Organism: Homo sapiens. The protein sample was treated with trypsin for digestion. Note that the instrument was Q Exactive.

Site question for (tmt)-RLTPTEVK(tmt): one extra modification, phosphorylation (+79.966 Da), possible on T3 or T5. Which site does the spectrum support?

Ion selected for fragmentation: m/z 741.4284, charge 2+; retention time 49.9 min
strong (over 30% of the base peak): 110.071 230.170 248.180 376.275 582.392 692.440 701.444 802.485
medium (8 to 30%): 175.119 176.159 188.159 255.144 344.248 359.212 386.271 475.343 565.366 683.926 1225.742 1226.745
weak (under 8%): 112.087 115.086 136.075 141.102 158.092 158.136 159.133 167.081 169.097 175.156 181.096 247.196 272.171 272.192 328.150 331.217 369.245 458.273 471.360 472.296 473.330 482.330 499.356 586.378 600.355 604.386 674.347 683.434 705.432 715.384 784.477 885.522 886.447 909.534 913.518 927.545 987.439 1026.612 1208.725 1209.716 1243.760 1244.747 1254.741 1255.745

Assigned site T3: (tmt)-RLT(ph)PTEVK(tmt). The ion evidence from y4 at 705.432 and y5 at 802.485 matches a modified T3 and not a modification on T5.

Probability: 0.99
Explained peaks: y1 = 376.275, y2 = 475.343, y3 = 604.386, y4 = 705.432, y5 = 802.485, b1 = 386.271, b2 = 499.356, y3-H2O = 586.378, y5-H2O = 784.477, y6-H3PO4 = 885.522, b2-NH3 = 482.330, b3-H3PO4 = 582.392, b6-H3PO4 = 909.534, a2 = 471.360, precursor-H3PO4²⁺ = 692.440, internal PTE = 328.150, imm R-NH3 = 112.087, cleaved tag = 230.170